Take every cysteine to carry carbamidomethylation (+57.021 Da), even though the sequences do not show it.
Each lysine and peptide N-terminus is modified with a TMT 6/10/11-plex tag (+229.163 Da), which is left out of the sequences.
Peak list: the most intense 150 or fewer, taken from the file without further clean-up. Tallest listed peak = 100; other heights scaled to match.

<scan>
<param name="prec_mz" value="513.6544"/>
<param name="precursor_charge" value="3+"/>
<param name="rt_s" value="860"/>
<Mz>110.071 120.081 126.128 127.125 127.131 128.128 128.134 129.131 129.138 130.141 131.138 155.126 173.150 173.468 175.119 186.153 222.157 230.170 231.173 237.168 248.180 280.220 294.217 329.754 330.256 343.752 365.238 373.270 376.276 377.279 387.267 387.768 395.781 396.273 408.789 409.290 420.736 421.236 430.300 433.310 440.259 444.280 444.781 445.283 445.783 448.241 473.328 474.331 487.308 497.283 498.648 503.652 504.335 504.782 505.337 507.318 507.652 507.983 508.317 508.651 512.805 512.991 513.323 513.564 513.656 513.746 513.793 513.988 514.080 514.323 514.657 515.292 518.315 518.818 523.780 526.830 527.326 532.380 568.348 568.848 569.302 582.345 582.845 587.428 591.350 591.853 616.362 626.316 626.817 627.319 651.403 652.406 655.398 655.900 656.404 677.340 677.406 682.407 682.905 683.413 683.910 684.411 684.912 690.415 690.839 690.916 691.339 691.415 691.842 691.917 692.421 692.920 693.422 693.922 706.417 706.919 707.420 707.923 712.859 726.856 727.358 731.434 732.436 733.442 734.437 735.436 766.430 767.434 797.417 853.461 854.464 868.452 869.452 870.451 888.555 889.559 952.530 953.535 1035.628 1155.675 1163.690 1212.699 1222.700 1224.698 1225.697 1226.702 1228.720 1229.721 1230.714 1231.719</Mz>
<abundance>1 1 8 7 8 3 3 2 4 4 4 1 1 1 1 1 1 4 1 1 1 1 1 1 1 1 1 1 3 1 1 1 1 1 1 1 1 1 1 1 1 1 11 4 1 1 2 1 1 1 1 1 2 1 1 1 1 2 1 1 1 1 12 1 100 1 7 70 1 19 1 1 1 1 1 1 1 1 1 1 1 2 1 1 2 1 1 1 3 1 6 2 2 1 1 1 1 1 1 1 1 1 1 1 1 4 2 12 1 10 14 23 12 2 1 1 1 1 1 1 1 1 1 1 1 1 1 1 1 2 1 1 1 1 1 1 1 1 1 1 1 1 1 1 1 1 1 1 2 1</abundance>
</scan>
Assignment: KVSDFQK
Assignment confidence: 99%
Competing matches: none
Modifications: only the fixed ones
Monoisotopic mass: 1537.9437 Da
Error: -1.5 ppm
Matched intensity: 66%
Backbone bonds with an ion: 6 of 6
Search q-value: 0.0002
From protein: UTP--glucose-1-phosphate uridylyltransferase (CTHT_0053750, G0SBJ0)
Protein positions: 532-538
Ions assigned:
- 376.28: y1 +K
- 504.34: y2 +Q
- 651.40: y3 +F
- 766.43: y4 +D
- 853.46: y5 +S
- 952.53: y6 +V
- 587.43: b1 +K
- 294.22: b1^2+
- 343.75: b2^2+ +V
- 387.27: b3^2+ +S
- 888.56: b4 +D
- 444.78: b4^2+
- 1035.63: b5 +F
- 518.32: b5^2+
- 1163.69: b6 +Q
- 582.35: b6^2+
- 487.31: y2-NH3
- 507.65: p-H2O^3+
- 507.98: p-NH3^3+
- 513.66: p^3+
- 120.08: imm(F)
- 230.17: tag ion
- 126.13: reporter ion
- 127.13: reporter ion
- 127.13: reporter ion
- 128.13: reporter ion
- 128.13: reporter ion
- 129.13: reporter ion
- 129.14: reporter ion
- 130.14: reporter ion
- 131.14: reporter ion
- 231.17: tag ion iso1
- 377.28: y1 iso1
- 387.77: b3^2+ iso1
- 445.28: b4^2+ iso1
- 445.78: b4^2+ iso2
- 505.34: y2 iso1
- 508.32: p-NH3^3+ iso1
- 508.65: p-NH3^3+ iso2
- 513.99: p^3+ iso1
- 514.32: p^3+ iso2
- 514.66: p^3+ iso3
- 518.82: b5^2+ iso1
- 582.85: b6^2+ iso1
- 652.41: y3 iso1
- 767.43: y4 iso1
- 854.46: y5 iso1
- 889.56: b4 iso1
- 953.54: y6 iso1

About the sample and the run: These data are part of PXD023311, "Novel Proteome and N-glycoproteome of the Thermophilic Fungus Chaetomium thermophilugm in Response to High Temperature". Material from Thermochaetoides thermophila was analysed. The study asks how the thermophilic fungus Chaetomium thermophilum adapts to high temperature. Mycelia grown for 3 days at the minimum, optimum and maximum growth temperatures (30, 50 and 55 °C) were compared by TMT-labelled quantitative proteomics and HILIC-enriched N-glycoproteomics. Experimental condition: strain: CGMCC 3.17990; material: mycelium; medium: CCM medium; time: 3 days growth; temperature: 30, 50 and 55 °C mixed in one TMT set; fraction: 15. Protein cleavage by trypsin. Fragment spectra were generated by HCD and measured on Q Exactive Plus.